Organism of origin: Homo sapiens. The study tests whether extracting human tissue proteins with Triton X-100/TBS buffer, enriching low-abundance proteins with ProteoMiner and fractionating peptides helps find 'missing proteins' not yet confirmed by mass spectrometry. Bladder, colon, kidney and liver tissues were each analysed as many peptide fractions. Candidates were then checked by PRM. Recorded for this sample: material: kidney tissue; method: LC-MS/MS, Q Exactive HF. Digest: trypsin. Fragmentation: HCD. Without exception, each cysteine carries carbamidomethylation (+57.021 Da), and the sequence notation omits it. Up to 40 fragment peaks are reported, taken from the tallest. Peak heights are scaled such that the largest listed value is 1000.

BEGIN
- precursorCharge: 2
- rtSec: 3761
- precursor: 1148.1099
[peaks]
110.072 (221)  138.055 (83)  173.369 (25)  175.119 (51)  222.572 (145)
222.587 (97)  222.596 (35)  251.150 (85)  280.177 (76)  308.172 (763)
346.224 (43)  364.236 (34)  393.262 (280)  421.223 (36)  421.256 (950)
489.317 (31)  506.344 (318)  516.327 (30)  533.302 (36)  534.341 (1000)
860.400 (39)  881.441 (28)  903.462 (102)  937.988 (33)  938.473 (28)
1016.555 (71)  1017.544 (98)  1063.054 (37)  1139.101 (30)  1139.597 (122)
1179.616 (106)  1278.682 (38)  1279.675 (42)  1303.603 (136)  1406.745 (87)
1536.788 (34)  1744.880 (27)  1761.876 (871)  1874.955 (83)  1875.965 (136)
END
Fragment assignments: 175.12 [y1 +R], 533.30 [y5], 903.46 [y8 +NQQ], 1016.56 [y9 +L], 1179.62 [y10 +Y], 1278.68 [y11 +V], 1406.75 [y12 +Q], 1761.88 [y15 +PEE], 881.44 [y15(2+)], 1874.96 [y16 +L], 937.99 [y16(2+)], 1063.05 [y18(2+) +HL], 308.17 [b3 +IGH], 421.26 [b4 +L], 534.34 [b5 +L], 1017.54 [b9], 1279.68 [b11 +VY], 516.33 [b5-H2O], 1744.88 [b15-H2O], 280.18 [a3], 393.26 [a4], 506.34 [a5], 1139.10 [parent-H2O(2+)], 1139.60 [parent-NH3(2+)], 251.15 [int(HL)], 364.24 [int(HLL)], 110.07 [immonium H], 1875.97 [y16 iso1]
Match: IGHLLPEEQVYLNQQSGTIR [firm, 99%]
Chemical formula: C101H163N29O32; Protein's organism: Homo sapiens; Measured neutral mass: 2294.205 Da; Residues the ladder does not order: I1-G2, P6-E8, N13-Q15, S16-I19